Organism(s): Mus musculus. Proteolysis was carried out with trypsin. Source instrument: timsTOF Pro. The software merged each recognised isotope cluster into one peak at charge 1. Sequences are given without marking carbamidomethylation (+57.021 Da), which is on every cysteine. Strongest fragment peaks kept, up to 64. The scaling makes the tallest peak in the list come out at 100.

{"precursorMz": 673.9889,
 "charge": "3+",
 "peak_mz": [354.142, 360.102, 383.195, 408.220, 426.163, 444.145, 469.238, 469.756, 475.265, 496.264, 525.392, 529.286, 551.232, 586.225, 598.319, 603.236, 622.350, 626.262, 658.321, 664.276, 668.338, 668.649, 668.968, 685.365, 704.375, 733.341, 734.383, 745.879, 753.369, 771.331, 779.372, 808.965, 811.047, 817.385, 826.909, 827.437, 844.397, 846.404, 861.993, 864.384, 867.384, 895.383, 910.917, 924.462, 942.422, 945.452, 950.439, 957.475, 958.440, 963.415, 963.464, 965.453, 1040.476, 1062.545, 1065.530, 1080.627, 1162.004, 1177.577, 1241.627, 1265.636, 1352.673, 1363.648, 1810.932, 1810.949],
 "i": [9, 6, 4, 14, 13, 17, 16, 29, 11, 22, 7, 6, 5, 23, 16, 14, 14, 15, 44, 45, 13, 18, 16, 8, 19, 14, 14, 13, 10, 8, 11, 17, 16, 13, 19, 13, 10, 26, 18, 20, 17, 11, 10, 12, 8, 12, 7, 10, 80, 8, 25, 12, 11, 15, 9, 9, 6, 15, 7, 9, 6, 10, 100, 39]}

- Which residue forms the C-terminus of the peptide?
  It is lysine (K).

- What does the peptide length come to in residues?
  The peptide is 16 residues long.

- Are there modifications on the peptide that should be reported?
  Modifications to report: none.

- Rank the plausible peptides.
  FYDHTLSVVNWYSNFK [99%]

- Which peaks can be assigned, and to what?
  958.440 is y7; 664.276 is b5; 658.321 is y5; 846.404 is y14-H2O^2+; 963.464 is b8; 864.384 is b7; 1062.545 is b9; 408.220 is y3; 426.163 is b3; 945.452 is b8-H2O; 1040.476 is y8-NH3; 844.397 is y6; 354.142 is int DHT

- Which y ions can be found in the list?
  y3, y5, y6 and y7.